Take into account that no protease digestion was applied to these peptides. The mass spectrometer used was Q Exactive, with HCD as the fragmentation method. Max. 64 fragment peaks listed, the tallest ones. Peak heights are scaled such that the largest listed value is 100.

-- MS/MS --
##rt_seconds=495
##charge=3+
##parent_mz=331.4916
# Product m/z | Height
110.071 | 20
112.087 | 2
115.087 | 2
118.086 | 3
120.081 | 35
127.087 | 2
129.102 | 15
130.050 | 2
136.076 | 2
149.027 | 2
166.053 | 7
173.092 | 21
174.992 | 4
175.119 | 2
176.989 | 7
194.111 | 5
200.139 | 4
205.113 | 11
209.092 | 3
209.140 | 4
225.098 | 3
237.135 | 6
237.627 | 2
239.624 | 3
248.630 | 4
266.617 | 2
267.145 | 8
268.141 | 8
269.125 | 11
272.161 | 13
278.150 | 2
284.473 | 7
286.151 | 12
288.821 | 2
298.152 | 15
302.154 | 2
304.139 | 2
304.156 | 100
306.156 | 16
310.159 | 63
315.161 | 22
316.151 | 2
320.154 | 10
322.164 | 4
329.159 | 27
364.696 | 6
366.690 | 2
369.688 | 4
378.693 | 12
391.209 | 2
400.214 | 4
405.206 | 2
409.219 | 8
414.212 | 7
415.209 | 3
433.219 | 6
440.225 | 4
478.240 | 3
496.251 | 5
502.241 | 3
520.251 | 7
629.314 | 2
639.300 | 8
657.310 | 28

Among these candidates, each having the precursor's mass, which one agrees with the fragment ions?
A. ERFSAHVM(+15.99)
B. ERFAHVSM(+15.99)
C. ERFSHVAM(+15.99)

C. Matching the b and y ions to the spectrum gives 5 for A, 4 for B and 8 for C.

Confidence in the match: almost certain
Peak assignments: imm(H) 110.071; imm(R-NH3) 112.087; imm(F) 120.081; y1 166.053; y2-CH4SO 173.092; b2-H2O 268.141; b2-NH3 269.125; y3-CH4SO 272.161; b2 286.151; precursor-CH4SO^3 310.159; b5-H2O^2 320.154; b5^2 329.159; b6-H2O^2 369.688; b6^2 378.693; int RFS 391.209; b7-H2O^2 405.206; y4-CH4SO 409.219; b7^2 414.212; b3-H2O 415.209; b3 433.219; y5-CH4SO 496.251; b4-H2O 502.241; b4 520.251; a5 629.314; b5-H2O 639.300; b5 657.310